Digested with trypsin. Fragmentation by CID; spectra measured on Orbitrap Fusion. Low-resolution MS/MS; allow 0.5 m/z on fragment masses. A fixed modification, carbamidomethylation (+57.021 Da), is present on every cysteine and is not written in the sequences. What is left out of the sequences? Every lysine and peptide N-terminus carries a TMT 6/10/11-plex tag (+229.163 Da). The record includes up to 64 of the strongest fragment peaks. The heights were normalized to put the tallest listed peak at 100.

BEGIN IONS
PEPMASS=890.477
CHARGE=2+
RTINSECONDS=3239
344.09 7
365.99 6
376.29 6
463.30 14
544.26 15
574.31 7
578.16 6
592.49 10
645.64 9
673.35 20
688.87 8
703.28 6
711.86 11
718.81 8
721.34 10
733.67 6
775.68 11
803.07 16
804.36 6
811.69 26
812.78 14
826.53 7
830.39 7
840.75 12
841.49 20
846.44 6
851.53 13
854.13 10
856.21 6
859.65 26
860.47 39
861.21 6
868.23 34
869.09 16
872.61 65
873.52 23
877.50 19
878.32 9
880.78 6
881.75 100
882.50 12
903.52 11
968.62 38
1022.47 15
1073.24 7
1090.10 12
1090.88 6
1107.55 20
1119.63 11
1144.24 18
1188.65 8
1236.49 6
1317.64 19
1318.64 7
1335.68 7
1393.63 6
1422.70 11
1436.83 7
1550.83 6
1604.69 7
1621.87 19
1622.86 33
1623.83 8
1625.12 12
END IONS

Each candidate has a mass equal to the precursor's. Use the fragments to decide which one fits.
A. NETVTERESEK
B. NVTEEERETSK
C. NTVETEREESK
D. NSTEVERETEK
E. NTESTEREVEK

Answer: C (NTVETEREESK).

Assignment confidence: high
Peak identities: precursor-H2O++ = 881.75 | y(5)-NH3+ = 860.47 | b(4)+ = 673.35 | y(7)+ = 1107.55 | b(9)+ = 1317.64 | y(5)+ = 877.50 | b(3)+ = 544.26 | y(2)+ = 463.30 | b(6)+ = 903.52 | y(3)+ = 592.49 | y(4)+ = 721.34 | y(5)+ M+1 = 878.32 | b(8)+ = 1188.65 | y(10)++ = 718.81 | y(9)+ = 1335.68 | y(10)+ = 1436.83 | y(3)-H2O+ = 574.31 | b(1)+ = 344.09 | y(4)-H2O+ = 703.28 | y(8)+ = 1236.49 | y(1)+ = 376.29